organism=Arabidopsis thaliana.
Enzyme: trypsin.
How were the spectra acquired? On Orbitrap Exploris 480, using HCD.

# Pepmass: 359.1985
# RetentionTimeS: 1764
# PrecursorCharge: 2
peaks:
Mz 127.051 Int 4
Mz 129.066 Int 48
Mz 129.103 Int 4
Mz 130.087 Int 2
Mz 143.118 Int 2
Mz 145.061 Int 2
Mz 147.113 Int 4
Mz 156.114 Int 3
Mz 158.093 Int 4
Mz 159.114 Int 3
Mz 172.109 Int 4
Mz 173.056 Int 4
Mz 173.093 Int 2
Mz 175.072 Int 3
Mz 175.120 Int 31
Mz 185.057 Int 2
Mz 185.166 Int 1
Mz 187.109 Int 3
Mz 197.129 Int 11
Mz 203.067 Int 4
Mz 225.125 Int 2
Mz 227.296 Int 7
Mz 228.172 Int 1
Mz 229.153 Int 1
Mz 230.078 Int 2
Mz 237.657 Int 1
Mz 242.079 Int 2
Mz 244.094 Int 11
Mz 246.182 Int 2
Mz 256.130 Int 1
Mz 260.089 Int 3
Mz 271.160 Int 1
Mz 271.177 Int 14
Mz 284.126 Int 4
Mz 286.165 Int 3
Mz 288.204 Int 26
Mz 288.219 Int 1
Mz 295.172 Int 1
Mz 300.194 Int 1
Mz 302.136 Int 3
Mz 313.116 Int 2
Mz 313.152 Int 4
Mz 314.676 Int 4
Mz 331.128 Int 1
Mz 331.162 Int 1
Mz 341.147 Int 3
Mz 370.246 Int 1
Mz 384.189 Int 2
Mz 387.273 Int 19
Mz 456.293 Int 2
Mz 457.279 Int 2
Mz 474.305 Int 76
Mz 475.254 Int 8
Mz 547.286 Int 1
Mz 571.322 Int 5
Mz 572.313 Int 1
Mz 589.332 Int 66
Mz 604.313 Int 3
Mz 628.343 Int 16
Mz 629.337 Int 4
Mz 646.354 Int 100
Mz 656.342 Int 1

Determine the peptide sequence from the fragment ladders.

The precursor sits at m/z 359.1985 with charge 2+, so the neutral mass is 716.382 Da.

y fragments, read from the C-terminus, starting with one water and one proton (19.018):
y1 175.120: +156.102 = R
y2 288.204: +113.084 = L/I
y3 387.273: +99.069 = V
y4 474.305: +87.032 = S
y5 589.332: +115.027 = D
y6 646.354: +57.022 = G
Step from the last y ion to MH+: 71.04 = A

b series, reading in from the N-terminus, initial value a proton (1.007):
b 129.066: +128.059 = possibly Q, or A + G (order not shown)
b 244.094: +115.028 = D
b 331.128: +87.034 = S
Interval from the last b ion to the full peptide (MH+ less H2O): 368.25 = an unresolved gap

The peptide assignment is AGDSVLR, for which the calculated mass is 716.382 Da. The ladders do not distinguish L from I.

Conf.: 0.99
Assignments:
- 129.066: b2
- 145.061: internal GD-28
- 158.093: y1-17
- 159.114: internal SV-28
- 173.056: internal GD
- 175.072: internal DS-28
- 175.120: y1
- 185.057: internal DS-18
- 187.109: internal SV
- 203.067: internal DS
- 237.657: y4^2+
- 242.079: internal GDS-18
- 244.094: b3
- 260.089: internal GDS
- 271.177: y2-17
- 284.126: internal DSV-18
- 286.165: y5-18^2+
- 288.204: y2
- 295.172: y5^2+
- 300.194: internal SVL
- 302.136: internal DSV
- 313.116: b4-18
- 314.676: y6-18^2+
- 331.128: b4
- 370.246: y3-17
- 387.273: y3
- 456.293: y4-18
- 457.279: y4-17
- 474.305: y4
- 571.322: y5-18
- 589.332: y5
- 628.343: y6-18
- 646.354: y6